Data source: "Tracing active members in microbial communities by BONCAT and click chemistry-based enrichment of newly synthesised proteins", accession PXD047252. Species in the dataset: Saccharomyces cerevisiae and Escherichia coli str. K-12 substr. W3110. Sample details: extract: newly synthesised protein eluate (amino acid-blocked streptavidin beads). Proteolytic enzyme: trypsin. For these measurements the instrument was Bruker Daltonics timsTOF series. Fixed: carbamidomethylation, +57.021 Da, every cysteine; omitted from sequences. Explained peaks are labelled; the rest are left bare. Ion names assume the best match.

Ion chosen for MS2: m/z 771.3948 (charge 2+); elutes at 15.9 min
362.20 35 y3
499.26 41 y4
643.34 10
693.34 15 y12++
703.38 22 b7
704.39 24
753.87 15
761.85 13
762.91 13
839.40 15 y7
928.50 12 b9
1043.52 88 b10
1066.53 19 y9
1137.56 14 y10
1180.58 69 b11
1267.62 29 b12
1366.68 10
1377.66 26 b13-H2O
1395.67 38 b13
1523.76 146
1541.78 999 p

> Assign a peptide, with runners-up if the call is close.
1. GVTFAARPQDHSQK (99%)

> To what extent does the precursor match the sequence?
Theoretical m/z = 771.3946, thus error = +0.3 ppm.